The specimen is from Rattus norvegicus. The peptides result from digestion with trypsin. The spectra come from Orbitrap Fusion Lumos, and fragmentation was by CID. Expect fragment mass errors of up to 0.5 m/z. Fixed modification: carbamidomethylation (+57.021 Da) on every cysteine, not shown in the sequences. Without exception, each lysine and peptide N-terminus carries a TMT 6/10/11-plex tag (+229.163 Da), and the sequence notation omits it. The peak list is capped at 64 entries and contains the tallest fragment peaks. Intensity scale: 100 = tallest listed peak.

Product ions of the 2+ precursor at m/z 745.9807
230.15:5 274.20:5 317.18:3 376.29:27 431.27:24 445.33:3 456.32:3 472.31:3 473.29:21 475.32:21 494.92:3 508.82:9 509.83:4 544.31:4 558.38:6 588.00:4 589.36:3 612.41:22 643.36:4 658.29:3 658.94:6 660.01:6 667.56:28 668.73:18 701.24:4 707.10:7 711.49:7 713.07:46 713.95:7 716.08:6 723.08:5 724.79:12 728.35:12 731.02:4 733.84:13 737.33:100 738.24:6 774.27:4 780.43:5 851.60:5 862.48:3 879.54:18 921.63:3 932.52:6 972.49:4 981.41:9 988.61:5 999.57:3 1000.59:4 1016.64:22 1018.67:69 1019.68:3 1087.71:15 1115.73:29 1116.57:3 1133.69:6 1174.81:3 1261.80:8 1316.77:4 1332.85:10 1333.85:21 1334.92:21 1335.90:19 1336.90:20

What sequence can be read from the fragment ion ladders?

A precursor at m/z 745.9807 with charge 2+ means a neutral mass of 1489.947 Da.

Start at 19.018 (water plus a proton) and follow the y series from the C-terminus:
y1 376.29: +357.27 = K(+229.16)
y2 475.32: +99.03 = V
y3 612.41: +137.09 = H
y4 711.49: +99.08 = V
y6 921.63: +210.14 = tentatively L/I + P, order unknown
y7 1018.67: +97.04 = P
y8 1174.81: +156.14 = R
Remaining mass between the last y ion and MH+: 316.14 = S with the terminal +229.16

The b ions, taken from the N-terminus, build up from a proton (1.007):
b1 317.18: +316.17 = S with the terminal +229.16
b2 473.29: +156.11 = R
b4 667.56: +194.27 = tentatively G + H, or P + P, order unknown
b5 780.43: +112.87 = L/I
b6 879.54: +99.11 = V
b7 1016.64: +137.10 = H
b8 1115.73: +99.09 = V
The whole peptide (MH+ - H2O) lies 357.21 above the last b ion, matching K(+229.16)

From b 667.56, y 921.63 and the neutral mass: 97.23 = P

This spectrum was matched to SRPPLVHVK, which has a computed mass of 1489.950 Da. These steps cannot tell L from I.

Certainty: 0.99
Labelled peaks: y1 = 376.29; y2 = 475.32; y3 = 612.41; y4 = 711.49; y6 = 921.63; y7 = 1018.67; y8 = 1174.81; y8(2+) = 588.00; b1 = 317.18; b2 = 473.29; b4 = 667.56; b5 = 780.43; b6 = 879.54; b7 = 1016.64; b7(2+) = 508.82; b8 = 1115.73; b2-NH3 = 456.32; b6-NH3 = 862.48; b7-NH3 = 999.57; a2 = 445.33; a6 = 851.60; a7 = 988.61; a8 = 1087.71; p-H2O(2+) = 737.33; y7 iso1 = 1019.68; b8 iso1 = 1116.57